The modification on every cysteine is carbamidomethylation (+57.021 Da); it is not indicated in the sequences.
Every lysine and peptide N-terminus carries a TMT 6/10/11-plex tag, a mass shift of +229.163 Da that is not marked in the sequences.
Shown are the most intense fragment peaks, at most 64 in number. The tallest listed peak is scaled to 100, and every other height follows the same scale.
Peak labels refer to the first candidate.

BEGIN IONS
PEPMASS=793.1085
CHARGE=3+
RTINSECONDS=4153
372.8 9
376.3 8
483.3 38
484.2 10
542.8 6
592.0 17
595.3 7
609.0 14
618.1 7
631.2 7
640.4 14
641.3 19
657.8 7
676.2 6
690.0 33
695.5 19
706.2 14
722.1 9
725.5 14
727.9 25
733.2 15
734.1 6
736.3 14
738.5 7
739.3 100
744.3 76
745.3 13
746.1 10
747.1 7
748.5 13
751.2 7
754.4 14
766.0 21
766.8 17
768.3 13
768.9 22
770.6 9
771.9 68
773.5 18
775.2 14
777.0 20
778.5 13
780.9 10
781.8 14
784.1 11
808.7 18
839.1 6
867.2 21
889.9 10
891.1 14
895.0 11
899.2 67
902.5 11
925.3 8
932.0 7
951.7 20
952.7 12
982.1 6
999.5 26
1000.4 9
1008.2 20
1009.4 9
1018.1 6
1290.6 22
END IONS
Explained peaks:
376.3	y1
744.3	y5
372.8	y5^2
902.5	y7
999.5	y8
777.0	y11^2
899.2	y13^2
1018.1	y15^2
640.4	b7^2
690.0	b8^2
738.5	b9^2
483.3	b3-H3PO4
542.8	b6-H3PO4^2
484.2	b3-H3PO4 M+1
745.3	y5 M+1
1000.4	y8 M+1
Best match: LAS[+79.9663]PM[+15.9949]KPVPGTPPSSK 99%
Molecular formula: C95[13C]12H181N21[15N]3O31PS; Theoretical neutral mass: 2376.3097 Da; Precursor mass error: -2.5 ppm; Matched intensity: 32%; Bonds covered: 8 of 15; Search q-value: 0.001; Protein: Mediator of RNA polymerase II transcription subunit 1 (MED1, Q15648); Location: 1205-1220; Taxon: Homo sapiens; Precursor neutral mass: 2376.304 Da

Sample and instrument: organism=Homo sapiens. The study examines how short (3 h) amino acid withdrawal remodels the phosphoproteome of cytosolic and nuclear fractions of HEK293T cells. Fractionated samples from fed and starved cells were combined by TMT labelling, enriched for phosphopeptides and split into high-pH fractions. Experimental condition: strain: HEK293T; material: cells; extract: phosphopeptide enrichment (Fe-NTA); fraction: 1. Enzymatic digestion was performed using trypsin. Instrument: Orbitrap Fusion Lumos; fragmentation: CID. Low-resolution MS/MS; allow 0.5 m/z on fragment masses.